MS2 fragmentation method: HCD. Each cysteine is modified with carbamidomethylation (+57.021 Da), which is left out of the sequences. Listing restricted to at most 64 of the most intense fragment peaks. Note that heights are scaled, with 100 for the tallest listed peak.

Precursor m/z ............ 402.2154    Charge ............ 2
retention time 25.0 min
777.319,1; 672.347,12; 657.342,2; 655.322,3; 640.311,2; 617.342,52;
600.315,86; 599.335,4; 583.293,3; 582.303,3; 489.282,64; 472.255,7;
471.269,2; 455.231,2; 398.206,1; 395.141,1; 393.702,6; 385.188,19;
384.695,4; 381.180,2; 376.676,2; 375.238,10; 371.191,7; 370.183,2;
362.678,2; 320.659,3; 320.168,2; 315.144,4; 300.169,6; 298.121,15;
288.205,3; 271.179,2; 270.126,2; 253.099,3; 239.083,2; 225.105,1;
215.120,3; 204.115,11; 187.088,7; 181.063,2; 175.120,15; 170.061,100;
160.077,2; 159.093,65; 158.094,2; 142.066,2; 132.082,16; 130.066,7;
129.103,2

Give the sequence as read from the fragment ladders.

Given a precursor m/z of 402.2154 and a charge of 2+, the neutral mass equals 802.416 Da.

Series: y; read from: C-terminus; start: water plus a proton (19.018):
y1 175.120: +156.102 = R
y2 288.205: +113.085 = L/I
y3 375.238: +87.033 = S
y4 489.282: +114.044 = N
y5 617.342: +128.060 = Q
From the end of the y ladder to the whole peptide (MH+): 186.08 = W

Result: WQNSIR, 802.409 Da (calculated). The ladders do not distinguish L from I.

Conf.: 98%
Fragment matches: 158.09 y1-NH3, 159.09 imm(W), 175.12 y1, 271.18 y2-NH3, 288.21 y2, 298.12 b2-NH3, 300.17 y5-H2O^2+, 315.14 b2, 375.24 y3, 393.70 parent-NH3^2+, 471.27 y4-H2O, 472.26 y4-NH3, 489.28 y4, 599.34 y5-H2O, 600.32 y5-NH3, 617.34 y5